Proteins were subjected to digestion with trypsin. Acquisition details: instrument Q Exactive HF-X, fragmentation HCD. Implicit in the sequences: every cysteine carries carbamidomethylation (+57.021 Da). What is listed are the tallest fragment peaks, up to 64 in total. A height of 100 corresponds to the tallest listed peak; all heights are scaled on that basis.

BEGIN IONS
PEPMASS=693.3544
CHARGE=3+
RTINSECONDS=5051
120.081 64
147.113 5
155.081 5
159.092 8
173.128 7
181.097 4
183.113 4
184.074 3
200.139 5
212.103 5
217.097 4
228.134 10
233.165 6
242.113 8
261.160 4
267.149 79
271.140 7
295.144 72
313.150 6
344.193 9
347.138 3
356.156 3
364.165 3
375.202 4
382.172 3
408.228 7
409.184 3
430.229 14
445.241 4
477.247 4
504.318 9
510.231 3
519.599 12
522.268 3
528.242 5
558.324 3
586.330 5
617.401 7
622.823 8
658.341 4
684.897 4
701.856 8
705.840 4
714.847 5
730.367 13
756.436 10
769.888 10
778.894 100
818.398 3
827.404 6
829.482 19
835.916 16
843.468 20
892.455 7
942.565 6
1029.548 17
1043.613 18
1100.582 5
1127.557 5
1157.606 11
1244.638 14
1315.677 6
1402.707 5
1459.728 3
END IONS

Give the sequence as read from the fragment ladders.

Precursor neutral mass is 2077.041 Da (m/z 693.3544, charge state 3+).

From the C-terminus, the y series, with water plus one proton (19.018) as its origin:
y1 147.113: +128.095 = K
y? 430.229: +283.116 = a gap (could be P + W, in either order)
y? 586.330: +156.101 = R
y? 756.436: +170.106 = a gap (could be A + V, or G + L/I, in either order)
y? 843.468: +87.032 = S
y? 1029.548: +186.080 = W
y? 1100.582: +71.034 = A
y? 1157.606: +57.024 = G
y? 1244.638: +87.032 = S
y? 1315.677: +71.039 = A
y? 1402.707: +87.030 = S
y? 1459.728: +57.021 = G
Last y ion to MH+: 618.32 = a gap, not read here

The b ladder begins at 1.007 (a proton) and is read from the N-terminus:
b2 295.144: +294.137 = perhaps F + F
b3 408.228: +113.084 = L/I
b4 522.268: +114.040 = N

Across the two ladders, b 522.268 to the complement of y 1459.728: 97.06 = P

Reading, N- to C-terminus: [gap 294.137]LNPGSASGAWS[gap 170.106]R[gap 283.116]K (unresolved stretches are given as masses). Read L as L or I.

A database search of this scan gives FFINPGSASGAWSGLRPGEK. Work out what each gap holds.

FF accounts for the 294.137 gap (calc. 294.137).
GL accounts for the 170.106 gap (calc. 170.106).
PGE accounts for the 283.116 gap (calc. 283.117).
The peptide's calculated mass is 2077.038 Da.

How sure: 0.99
Ion assignments: [(120.081, "immonium F"), (147.113, "y1"), (155.081, "internal PG"), (159.092, "immonium W"), (200.139, "internal IN-CO"), (212.103, "internal NP"), (228.134, "internal IN"), (233.165, "internal FI-CO"), (242.113, "internal PGS"), (261.160, "internal FI"), (267.149, "a2"), (295.144, "b2"), (313.150, "internal PGSA"), (356.156, "internal NPGS"), (375.202, "internal FIN"), (408.228, "b3"), (430.229, "y4"), (522.268, "b4"), (586.330, "y5"), (622.823, "y12²⁺"), (658.341, "y13²⁺"), (701.856, "y14²⁺"), (730.367, "y15²⁺"), (756.436, "y7"), (769.888, "y16-H2O²⁺"), (778.894, "y16²⁺"), (827.404, "y17-NH3²⁺"), (835.916, "y17²⁺"), (843.468, "y8"), (892.455, "y18²⁺"), (1029.548, "y9"), (1100.582, "y10"), (1157.606, "y11"), (1244.638, "y12"), (1315.677, "y13"), (1402.707, "y14"), (1459.728, "y15")]